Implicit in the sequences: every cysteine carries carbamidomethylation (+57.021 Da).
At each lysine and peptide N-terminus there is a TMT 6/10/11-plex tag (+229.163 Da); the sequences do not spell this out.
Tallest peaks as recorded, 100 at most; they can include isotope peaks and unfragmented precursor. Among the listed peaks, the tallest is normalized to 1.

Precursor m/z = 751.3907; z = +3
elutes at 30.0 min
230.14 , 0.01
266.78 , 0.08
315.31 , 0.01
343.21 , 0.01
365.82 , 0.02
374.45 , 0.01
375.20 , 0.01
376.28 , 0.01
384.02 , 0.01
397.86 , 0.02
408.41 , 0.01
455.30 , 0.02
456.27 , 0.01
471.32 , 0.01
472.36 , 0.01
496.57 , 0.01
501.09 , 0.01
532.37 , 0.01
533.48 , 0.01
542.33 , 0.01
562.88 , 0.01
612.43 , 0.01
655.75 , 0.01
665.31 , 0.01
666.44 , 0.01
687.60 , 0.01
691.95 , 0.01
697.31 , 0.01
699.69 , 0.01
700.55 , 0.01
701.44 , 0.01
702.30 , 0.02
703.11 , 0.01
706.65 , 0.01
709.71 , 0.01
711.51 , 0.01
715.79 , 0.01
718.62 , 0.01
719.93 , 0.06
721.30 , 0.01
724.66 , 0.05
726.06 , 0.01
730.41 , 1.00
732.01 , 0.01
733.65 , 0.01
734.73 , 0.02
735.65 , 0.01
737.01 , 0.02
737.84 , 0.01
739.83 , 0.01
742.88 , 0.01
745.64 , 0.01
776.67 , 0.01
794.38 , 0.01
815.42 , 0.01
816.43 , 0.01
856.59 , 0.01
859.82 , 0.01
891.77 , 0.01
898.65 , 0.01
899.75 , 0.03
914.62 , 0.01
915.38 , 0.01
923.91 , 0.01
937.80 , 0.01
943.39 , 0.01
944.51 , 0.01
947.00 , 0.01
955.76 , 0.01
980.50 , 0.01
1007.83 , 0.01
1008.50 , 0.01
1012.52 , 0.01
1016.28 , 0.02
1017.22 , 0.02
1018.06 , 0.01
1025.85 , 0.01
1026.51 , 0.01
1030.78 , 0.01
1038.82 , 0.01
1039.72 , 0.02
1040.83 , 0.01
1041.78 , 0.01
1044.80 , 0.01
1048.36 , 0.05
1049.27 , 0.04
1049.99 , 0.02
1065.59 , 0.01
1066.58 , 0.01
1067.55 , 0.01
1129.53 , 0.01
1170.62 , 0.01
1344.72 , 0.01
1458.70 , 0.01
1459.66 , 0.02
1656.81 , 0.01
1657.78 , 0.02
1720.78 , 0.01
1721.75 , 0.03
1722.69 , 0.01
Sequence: LQACLQGQSGADM(+15.99)DKR (90%)
Mods: oxidation on M13
Chemical formula: C86[13C]8H160N26[15N]2O31S2
Calculated mass: 2251.1455 Da
Error: +2.1 ppm
Matched intensity: 6%
Neutral mass: 2251.150 Da
Peaks accounted for:
mz,ion
266.78,y2²⁺
397.86,y4²⁺
1039.72,b15²⁺

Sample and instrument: Organism of origin: Homo sapiens. Recorded for this sample: run type: fraction series; strain: Jurkat; material: cells; health: T-cell acute lymphoblastic leukemia cell line; time: 4 hours; tmt channels: vehicle (DMSO) x3, ALV1 1 µM, ALV2 1 µM; fraction: 3. Peptides were produced with trypsin as the protease. Instrument and fragmentation method: Orbitrap Fusion Lumos, CID. Fragment tolerance: 0.5 m/z.